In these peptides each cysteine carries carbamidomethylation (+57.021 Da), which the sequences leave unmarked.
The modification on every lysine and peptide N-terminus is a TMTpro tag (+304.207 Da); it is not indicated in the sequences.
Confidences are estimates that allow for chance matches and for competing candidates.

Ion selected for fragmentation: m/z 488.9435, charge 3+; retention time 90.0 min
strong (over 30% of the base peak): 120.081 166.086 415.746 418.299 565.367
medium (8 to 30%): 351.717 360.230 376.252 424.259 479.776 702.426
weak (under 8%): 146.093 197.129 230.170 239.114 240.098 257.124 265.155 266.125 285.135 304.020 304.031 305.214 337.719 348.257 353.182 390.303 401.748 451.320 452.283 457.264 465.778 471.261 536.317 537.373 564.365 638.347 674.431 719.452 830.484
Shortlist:
* IFHQQLEVF 99%
Modifications: only the fixed ones; Monoisotopic mass: 1463.8097 Da; Share of listed intensity explained: 76%; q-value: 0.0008; Cleavage: one end was not made by the enzyme
Fragment assignments:
120.081  immonium F
166.086  y1
257.124  internal QQ
265.155  y2
266.125  internal HQ
285.135  internal FH
305.214  intact tag
351.717  b3(2+)
390.303  a1
415.746  b4(2+)
418.299  b1
471.261  b5-NH3(2+)
479.776  b5(2+)
536.317  b6(2+)
537.373  a2
565.367  b2
674.431  a3
702.426  b3
830.484  b4

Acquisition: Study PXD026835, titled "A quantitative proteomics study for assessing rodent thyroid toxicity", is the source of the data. Derived from Rattus norvegicus. Recorded for this sample: strain: Wistar (RjHan:WI), male; material: liver; fraction: 1. The digest was prepared with trypsin. Fragmentation by HCD; spectra measured on Q Exactive HF.